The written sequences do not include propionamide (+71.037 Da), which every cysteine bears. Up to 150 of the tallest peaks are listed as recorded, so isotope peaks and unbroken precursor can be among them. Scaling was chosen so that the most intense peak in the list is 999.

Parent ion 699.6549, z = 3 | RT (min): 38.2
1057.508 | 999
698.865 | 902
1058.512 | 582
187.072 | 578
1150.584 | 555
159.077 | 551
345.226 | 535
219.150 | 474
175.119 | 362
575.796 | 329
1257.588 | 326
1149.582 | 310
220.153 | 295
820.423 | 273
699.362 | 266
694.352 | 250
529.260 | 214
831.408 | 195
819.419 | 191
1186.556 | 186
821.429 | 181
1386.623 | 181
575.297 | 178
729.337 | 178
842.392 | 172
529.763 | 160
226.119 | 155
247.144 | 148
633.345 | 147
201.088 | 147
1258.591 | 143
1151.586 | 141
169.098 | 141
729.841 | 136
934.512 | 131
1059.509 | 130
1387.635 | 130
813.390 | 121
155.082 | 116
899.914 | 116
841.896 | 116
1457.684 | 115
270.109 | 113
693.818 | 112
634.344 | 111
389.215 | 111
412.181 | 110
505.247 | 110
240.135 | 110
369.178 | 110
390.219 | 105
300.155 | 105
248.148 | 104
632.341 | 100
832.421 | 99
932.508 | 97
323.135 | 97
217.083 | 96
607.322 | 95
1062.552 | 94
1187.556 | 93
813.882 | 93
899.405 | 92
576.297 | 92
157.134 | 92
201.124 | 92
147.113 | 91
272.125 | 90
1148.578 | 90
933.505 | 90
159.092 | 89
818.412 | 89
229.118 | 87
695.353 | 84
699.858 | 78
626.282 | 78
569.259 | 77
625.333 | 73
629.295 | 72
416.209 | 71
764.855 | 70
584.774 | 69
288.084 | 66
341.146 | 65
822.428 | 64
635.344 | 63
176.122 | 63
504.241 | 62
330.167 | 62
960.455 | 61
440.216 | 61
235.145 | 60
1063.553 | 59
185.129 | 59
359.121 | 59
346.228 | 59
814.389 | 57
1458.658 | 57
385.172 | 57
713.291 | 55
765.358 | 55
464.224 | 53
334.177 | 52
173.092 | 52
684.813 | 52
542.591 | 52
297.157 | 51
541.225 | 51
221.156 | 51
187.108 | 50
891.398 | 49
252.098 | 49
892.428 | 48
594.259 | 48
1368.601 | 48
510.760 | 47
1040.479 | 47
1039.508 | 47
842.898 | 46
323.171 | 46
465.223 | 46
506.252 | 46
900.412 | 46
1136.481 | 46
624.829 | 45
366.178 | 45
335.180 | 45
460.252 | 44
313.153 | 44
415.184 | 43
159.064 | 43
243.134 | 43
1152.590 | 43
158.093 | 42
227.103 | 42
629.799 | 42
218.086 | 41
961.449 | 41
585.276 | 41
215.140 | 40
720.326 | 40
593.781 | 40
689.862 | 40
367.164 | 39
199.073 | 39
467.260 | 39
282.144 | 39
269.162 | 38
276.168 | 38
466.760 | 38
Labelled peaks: 175.119 y1+ +R; 345.226 y3+ +GL; 460.252 y4+ +D; 607.322 y5+ +F; 694.352 y6+ +S; 831.408 y7+ +H; 416.209 y7++; 960.455 y8+ +E; 1057.508 y9+ +P; 529.260 y9++; 1186.556 y10+ +E; 593.781 y10++; 1257.588 y11+ +A; 629.295 y11++; 1386.623 y12+ +E; 693.818 y12++; 1457.684 y13+ +A; 729.337 y13++; 764.855 y14++ +A; 813.390 y15++ +P; 841.896 y16++ +G; 899.405 y17++ +D; 187.072 b2+ +DA; 300.155 b3+ +L; 415.184 b4+ +D; 569.259 b6+ +GP; 158.093 y1-NH3+; 1039.508 y9-H2O+; 1040.479 y9-NH3+; 584.774 y10-H2O++; 684.813 y12-H2O++; 720.326 y13-H2O++; 282.144 b3-H2O+; 159.077 a2+; 155.082 GP internal; 157.134 AL-CO internal; 169.098 PA internal; 173.092 AE-CO internal; 185.129 AL internal; 201.088 AE internal; 201.124 LD-CO internal; 226.119 GPA internal; 227.103 EP internal; 229.118 LD internal; 240.135 PAA internal; 270.109 DGP internal; 272.125 AAE internal; 297.157 GPAA internal; 341.146 DGPA internal; 369.178 PAAE internal; 440.216 PAAEA internal; 713.291 PEHSFD internal; 176.122 y1+ 13C; 346.228 y3+ 13C; 529.763 y9++ 13C; 585.276 y10-H2O++ 13C; 629.799 y11++ 13C; 695.353 y6+ 13C; 729.841 y13++ 13C; 765.358 y14++ 13C; 842.392 y16++ 13C; 842.898 y16++ 13C2; 899.914 y17++ 13C; 900.412 y17++ 13C2; 1058.512 y9+ 13C; 1059.509 y9+ 13C2; 1187.556 y10+ 13C; 1258.591 y11+ 13C; 1387.635 y12+ 13C
Best candidate: DALDGPAAEAEPEHSFDGLR, very likely
PTMs: none | Explained intensity: 53% | Bonds covered: 17 of 19 | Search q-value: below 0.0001 | Observed mass: 2095.943 Da

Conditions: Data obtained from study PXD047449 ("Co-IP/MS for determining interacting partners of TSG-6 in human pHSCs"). The sample derives from Homo sapiens. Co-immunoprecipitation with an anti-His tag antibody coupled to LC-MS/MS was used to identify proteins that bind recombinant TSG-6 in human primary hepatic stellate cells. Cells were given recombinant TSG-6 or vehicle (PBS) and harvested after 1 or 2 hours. Recorded for this sample: material: primary hepatic stellate cells; treatment: vehicle (PBS); time: 1 h; extract: anti-His tag co-immunoprecipitation. Enzymatic digestion was performed using trypsin. MS/MS on Orbitrap Fusion, fragmentation by HCD.